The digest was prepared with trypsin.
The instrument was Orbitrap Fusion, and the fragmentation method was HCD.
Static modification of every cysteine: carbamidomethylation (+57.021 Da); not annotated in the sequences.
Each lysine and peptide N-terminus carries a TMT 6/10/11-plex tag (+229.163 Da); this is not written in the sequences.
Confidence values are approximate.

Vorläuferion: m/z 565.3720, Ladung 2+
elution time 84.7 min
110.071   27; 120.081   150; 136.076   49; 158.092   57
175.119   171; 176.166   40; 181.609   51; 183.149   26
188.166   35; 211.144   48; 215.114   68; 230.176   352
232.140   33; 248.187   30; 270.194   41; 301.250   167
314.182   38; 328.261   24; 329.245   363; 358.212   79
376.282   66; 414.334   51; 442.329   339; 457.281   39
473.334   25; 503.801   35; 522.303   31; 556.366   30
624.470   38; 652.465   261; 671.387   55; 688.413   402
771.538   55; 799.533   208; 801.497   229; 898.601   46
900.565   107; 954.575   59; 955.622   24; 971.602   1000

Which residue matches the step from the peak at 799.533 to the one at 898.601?
The gap amounts to 99.068; the matching residue is valine (V) at residue mass 99.068.

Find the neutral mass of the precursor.
It comes to 1128.729 Da, via (m/z − 1.00728) × 2.

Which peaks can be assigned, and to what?
175.119 [y1], 232.140 [y2], 688.413 [y6], 801.497 [y7], 329.245 [b1], 442.329 [b2], 652.465 [b4], 799.533 [b5], 898.601 [b6], 955.622 [b7], 158.092 [y1-NH3], 215.114 [y2-NH3], 314.182 [y3-NH3], 671.387 [y6-NH3], 414.334 [a2], 624.470 [a4], 771.538 [a5], 556.366 [prec-H2O++], 183.149 [internal-IP-CO], 211.144 [internal-IP], 358.212 [internal-PLF], 457.281 [internal-PLFV], 120.081 [immonium F]

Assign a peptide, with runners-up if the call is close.
VIPLFVGR, 0.99

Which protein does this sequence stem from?
Lon protease (lon, P0A9M0), residues 26 to 33.

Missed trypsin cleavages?
No missed cleavages.

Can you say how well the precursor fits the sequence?
Compared with the calculated m/z (565.3684), the error amounts to +6.4 ppm.